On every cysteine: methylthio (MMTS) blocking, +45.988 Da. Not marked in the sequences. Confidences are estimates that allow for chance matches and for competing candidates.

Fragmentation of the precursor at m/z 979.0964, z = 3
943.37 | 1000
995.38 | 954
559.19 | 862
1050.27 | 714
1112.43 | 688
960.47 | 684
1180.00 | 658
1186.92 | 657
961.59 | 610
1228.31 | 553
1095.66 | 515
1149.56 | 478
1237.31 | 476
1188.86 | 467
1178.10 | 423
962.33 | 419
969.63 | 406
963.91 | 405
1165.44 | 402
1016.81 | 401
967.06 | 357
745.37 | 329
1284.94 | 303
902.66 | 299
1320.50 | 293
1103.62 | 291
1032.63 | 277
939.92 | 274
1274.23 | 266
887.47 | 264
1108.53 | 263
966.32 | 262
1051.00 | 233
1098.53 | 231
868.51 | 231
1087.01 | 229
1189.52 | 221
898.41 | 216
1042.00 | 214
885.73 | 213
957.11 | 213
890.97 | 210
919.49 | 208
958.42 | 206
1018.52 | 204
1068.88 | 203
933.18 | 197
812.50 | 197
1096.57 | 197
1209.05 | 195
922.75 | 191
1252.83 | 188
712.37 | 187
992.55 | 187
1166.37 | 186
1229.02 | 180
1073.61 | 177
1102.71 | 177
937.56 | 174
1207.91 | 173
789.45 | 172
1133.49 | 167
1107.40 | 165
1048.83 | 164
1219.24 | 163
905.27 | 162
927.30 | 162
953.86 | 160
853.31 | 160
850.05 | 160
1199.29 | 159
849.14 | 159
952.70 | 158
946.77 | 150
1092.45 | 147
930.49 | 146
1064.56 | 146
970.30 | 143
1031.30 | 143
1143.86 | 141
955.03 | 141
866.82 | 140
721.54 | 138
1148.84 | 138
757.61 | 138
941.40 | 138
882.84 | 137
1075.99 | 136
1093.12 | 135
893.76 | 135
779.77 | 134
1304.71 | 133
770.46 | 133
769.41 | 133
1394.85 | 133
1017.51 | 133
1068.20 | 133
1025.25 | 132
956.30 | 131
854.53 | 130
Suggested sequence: YNAITCPAGLVYNENTGICTWPDEAK 90%
Mods: only the fixed ones | Monoisotopic mass: 2934.2697 Da | Error: -0.8 ppm | Explained intensity: 32% | Taxon: Bemisia tabaci | Measured neutral mass: 2934.267 Da | Residues the ladder does not order: Y1-T5, P7-L10, N13-T16, C19-T20, P22-K26
Ions assigned:
559.19,y5
712.37,b6
745.37,y6
812.50,y14 2+
893.76,y15 2+
943.37,y16 2+
995.38,y8
1050.27,b10
1108.53,y9
1112.43,y20 2+
1149.56,b11
1165.44,y10
1166.37,y10 M+1
1180.00,b21-H2O 2+
1186.92,y21 2+
1188.86,b21 2+
1237.31,y22 2+ or b22 2+

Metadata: The sample material stems from Bemisia tabaci. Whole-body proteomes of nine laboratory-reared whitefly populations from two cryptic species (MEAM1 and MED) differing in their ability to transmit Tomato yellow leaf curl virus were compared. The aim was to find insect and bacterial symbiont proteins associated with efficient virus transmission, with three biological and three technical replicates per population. Sample conditions: material: whole adult insects; medium: cotton seedlings. Proteolysis: trypsin. Spectrometer: LTQ Orbitrap Velos. The fragment scans are low resolution (about ±0.5 m/z).